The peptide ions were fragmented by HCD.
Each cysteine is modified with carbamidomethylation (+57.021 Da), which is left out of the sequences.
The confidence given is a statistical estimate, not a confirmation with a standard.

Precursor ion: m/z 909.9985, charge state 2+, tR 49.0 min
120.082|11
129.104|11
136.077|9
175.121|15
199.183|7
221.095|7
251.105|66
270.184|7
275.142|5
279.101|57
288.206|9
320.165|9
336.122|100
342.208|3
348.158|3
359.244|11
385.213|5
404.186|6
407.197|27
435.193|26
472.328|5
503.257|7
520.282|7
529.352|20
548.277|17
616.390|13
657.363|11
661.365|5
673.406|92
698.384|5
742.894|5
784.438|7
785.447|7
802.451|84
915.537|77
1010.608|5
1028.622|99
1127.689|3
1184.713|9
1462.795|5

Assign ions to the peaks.
y1 = 175.121 | y2 = 288.206 | y3 = 359.244 | y4 = 472.328 | y5 = 529.352 | y6 = 616.390 | y7 = 673.406 | y8 = 802.451 | y9 = 915.537 | y10 = 1028.622 | y11 = 1127.689 | y12 = 1184.713 | y14 = 1462.795 | y8-H2O = 784.438 | y10-H2O = 1010.608 | internal-YG = 221.095 | internal-DY-CO = 251.105 | internal-GVL = 270.184 | internal-DY = 279.101 | internal-YGV = 320.165 | internal-DYG = 336.122 | internal-DYGV = 435.193 | imm(Y) = 136.077 | y8-H2O 13C = 785.447

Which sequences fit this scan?
* ISRDYGVLLEGSGLALR - 90%

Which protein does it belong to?
Thioredoxin-dependent peroxide reductase, mitochondrial (PRDX3, P30048), residues 168 to 184.

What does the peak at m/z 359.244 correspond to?
At m/z 359.244 the ion is y3, which denotes the last 3 residues (ALR), charge 1+.

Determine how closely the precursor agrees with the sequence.
From the calculated m/z, 910.0072, an error of -9.6 ppm follows.

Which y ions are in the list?
y1, y2, y3, y4, y5, y6, y7, y8, y9, y10, y11, y12 and y14.